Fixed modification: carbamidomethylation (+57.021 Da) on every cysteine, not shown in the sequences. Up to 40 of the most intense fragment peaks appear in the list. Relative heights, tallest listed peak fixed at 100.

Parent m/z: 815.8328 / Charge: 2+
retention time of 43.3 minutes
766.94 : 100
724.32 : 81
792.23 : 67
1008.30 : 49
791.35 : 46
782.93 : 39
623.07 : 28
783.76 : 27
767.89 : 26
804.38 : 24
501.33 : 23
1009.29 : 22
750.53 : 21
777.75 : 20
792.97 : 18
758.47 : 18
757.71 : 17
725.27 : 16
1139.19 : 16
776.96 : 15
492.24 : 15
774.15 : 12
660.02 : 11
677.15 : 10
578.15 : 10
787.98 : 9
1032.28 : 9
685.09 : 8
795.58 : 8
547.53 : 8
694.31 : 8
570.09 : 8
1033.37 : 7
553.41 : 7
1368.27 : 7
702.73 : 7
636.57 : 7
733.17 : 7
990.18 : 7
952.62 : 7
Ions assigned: 492.24 (b4), 501.33 (y4), 623.07 (b5), 685.09 (y11(2+) or y12-H3PO4(2+)), 724.32 (y7-H3PO4), 766.94 (prec-H3PO4(2+)), 791.35 (b6-H2O), 792.23 (b6-NH3), 990.18 (y8-H2O), 1008.30 (y8), 1009.29 (y8+i), 1032.28 (b9-H3PO4), 1033.37 (b9-H3PO4+i), 1139.19 (y9), 1368.27 (y11)
ID: YVNDMWPGS(ph)PQEK, 0.99
Calculated mass: 1629.6535 Da; Precursor mass error: -1.5 ppm; Matched intensity: 57%; Protein match: Arginine/serine-rich protein 1 (Rsrp1, Q3UC65); Position in protein: 9-21; Organism: Mus musculus; Residues whose order the peaks leave open: Y1-V2, N3-D4, W6-S9, P10-K13

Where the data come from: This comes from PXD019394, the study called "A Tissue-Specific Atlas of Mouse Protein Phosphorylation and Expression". The sample was taken from Mus musculus. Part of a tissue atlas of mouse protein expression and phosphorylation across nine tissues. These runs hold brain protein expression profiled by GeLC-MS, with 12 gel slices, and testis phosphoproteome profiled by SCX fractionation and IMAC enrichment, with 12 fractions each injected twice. Experimental condition: run type: fraction series; material: testis; extract: phosphopeptides, SCX-IMAC enrichment; fraction: 4. Enzyme: trypsin. The spectra come from LTQ Orbitrap, and fragmentation was by CID. The fragment scans are low resolution (about ±0.5 m/z).